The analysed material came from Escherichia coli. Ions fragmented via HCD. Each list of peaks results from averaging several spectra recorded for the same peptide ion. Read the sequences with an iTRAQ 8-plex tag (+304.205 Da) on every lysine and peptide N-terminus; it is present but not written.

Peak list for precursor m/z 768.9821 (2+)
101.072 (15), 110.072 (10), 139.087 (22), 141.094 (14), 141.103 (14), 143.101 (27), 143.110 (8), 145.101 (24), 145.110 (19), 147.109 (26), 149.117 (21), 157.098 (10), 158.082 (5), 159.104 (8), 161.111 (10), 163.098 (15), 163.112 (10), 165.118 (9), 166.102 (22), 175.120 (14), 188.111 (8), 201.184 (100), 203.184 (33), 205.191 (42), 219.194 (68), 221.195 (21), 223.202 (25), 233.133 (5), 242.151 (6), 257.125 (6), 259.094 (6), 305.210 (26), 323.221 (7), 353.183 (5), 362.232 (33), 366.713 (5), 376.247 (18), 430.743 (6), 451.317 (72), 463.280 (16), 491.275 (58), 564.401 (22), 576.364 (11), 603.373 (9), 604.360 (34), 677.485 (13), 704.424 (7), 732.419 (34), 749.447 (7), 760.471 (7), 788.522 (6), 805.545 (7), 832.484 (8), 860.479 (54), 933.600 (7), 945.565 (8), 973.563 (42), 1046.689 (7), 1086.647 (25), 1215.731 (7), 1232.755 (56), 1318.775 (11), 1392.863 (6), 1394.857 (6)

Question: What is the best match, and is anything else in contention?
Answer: GELQQLIK (confident, 99%)

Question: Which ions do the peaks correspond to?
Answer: {"imm Q": 101.072, "tag ion": 305.210, "b1+": 362.232, "y1+": 451.317, "a2+": 463.280, "b2+": 491.275, "y2+": 564.401, "a3+": 576.364, "b3+": 604.360, "y3+": 677.485, "a4+": 704.424, "b4+": 732.419, "precursor-NH3++": 760.471, "y4-NH3+": 788.522, "y4+": 805.545, "a5+": 832.484, "b5+": 860.479, "y5+": 933.600, "a6+": 945.565, "b6+": 973.563, "y6+": 1046.689, "b7+": 1086.647}

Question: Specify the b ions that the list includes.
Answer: b1, b2, b3, b4, b5, b6 and b7.

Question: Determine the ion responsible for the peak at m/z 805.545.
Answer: m/z 805.545 is assigned as y4+, that is, the last 4 residues (QLIK), charge 1+.

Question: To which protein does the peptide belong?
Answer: Glutaredoxin 4 (grxD, P0AC69), residues 94 to 101.